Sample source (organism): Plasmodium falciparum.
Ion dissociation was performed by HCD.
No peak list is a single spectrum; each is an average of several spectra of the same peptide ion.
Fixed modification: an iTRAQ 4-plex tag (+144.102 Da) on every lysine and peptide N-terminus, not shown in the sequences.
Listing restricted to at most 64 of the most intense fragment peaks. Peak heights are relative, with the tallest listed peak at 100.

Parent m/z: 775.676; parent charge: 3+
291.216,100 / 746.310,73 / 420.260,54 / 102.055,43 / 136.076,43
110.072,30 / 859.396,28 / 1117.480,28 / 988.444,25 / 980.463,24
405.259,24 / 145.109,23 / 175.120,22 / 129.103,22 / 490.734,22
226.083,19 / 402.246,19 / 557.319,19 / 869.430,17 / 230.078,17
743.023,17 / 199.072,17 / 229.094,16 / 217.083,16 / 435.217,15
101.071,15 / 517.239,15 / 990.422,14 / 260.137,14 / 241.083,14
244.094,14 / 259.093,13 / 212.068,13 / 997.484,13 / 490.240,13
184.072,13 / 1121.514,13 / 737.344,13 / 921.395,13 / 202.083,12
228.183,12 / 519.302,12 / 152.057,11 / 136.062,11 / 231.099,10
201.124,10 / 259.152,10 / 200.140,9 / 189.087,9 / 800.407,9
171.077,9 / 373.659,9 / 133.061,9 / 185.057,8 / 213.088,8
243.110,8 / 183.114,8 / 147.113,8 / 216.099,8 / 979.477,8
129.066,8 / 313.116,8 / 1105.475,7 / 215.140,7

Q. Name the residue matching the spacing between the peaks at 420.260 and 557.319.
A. The residue mass of histidine (H) is 137.059, which matches the gap of 137.059.

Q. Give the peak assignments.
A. 291.216: y1 +K, 420.260: y2 +E, 557.319: y3 +H, 800.407: y5 +NE, 260.137: b1 +D, 517.239: b3 +QE, 746.310: b5 +ND, 859.396: b6 +L, 988.444: b7 +E, 1117.480: b8 +E, 402.246: y2-18, 869.430: y6-98, 435.217: y6-98^2, 997.484: y7-98, 743.023: parent-98^3, 202.083: internal ND-28, 216.099: internal EN-28, 226.083: internal EN-18, 230.078: internal ND, 231.099: internal EE-28, 241.083: internal EE-18, 244.094: internal EN, 259.093: internal EE, 101.071: imm(Q), 102.055: imm(E), 110.072: imm(H), 145.109: whole tag

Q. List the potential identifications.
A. DQENDLEEIQS[Phospho]NEHEK
Estimated confidence: 99%

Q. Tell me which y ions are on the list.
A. y1, y2, y3 and y5.

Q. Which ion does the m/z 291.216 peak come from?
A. m/z 291.216 is identified as y1, representing the last residue (K), charge 1+.

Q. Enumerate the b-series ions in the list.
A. b1, b3, b5, b6, b7 and b8.